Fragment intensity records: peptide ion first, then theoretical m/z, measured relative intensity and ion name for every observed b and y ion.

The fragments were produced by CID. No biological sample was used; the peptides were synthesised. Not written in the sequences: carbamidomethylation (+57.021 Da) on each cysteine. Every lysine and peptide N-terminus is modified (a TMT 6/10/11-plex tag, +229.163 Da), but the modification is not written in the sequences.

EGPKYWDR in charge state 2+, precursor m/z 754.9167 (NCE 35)
359.213 130 b1
416.234 20 b2
435.776 10 b4^2+
476.225 20 y3
517.308 30 b5^2+
547.303 40 y6^2+
575.814 470 y7^2+
610.347 60 b6^2+
639.289 50 y4
667.861 999 b7^2+
870.545 40 b4
996.546 20 y5
1033.608 40 b5
1093.599 40 y6
1150.621 180 y7
1219.688 20 b6
1334.714 809 b7

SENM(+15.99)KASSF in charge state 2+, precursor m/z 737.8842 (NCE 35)
317.202 164 b1
411.187 13 y4
446.245 544 b2
515.265 25 y7^2+
532.794 405 b5^2+
560.288 215 b3
568.313 645 b6^2+
579.787 696 y8^2+
611.829 797 b7^2+
655.345 999 b8^2+
768.445 228 y5
915.481 101 y6
1029.524 291 y7
1064.581 13 b5
1135.618 25 b6
1158.566 114 y8
1222.650 13 b7

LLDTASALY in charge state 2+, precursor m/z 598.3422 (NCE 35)
295.165 148 y2
743.450 37 b5
830.482 74 b6
901.519 999 b7
1014.603 148 b8

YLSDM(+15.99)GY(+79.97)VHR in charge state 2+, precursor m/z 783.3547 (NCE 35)
312.178 50 y2
393.234 200 b1
411.246 40 y3
506.318 190 b2
587.242 20 y9^2+
593.350 90 b3
654.276 20 y4
696.299 70 b9^2+
708.377 999 b4
711.297 490 y5
855.412 20 b5
858.333 430 y6
912.433 10 b6
973.360 50 y7
1060.392 120 y8
1155.463 50 b7
1173.476 100 y9
1254.531 40 b8
1391.590 110 b9

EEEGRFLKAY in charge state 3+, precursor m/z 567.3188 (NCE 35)
182.081 10 y1
253.118 10 y2
359.213 60 b1
415.714 170 b5^2+
488.255 200 b2
489.248 80 b6^2+
513.819 40 y6^2+
542.329 999 y7^2+
545.790 30 b7^2+
606.851 280 y8^2+
610.376 90 y3
617.298 549 b3
671.372 80 y9^2+
674.319 40 b4
723.460 80 y4
724.419 20 b8^2+
870.529 90 y5